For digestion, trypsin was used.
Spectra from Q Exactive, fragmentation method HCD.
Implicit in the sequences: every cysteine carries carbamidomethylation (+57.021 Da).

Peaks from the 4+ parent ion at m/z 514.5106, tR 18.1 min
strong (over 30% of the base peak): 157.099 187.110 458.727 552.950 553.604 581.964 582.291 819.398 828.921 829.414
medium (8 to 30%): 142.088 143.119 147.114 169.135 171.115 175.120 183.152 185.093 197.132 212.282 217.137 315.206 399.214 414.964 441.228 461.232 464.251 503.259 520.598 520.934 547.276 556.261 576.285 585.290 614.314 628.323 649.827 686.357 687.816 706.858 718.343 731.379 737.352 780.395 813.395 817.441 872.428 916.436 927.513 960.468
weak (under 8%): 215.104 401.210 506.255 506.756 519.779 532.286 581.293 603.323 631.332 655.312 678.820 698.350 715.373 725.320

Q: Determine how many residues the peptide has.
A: The peptide is 18 residues long.

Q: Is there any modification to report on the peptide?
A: No modification to report.

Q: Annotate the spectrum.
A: y1+ (175.120), y3+ (399.214), y9++ (503.259), y11++ (649.827), y12++ (706.858), y13++ (780.395), y13+++ (520.598), y14++ (828.921), y14+++ (552.950), y15+++ (581.964), y16+++ (614.314), b2+ (215.104), b16++ (872.428), y12-NH3++ (698.350), a2+ (187.110), y13+++ isotope (520.934)

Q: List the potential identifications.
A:
1) DVPSPFNHRPGSHLDSHR (very high, 99%)

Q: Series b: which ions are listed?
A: b2 and b16.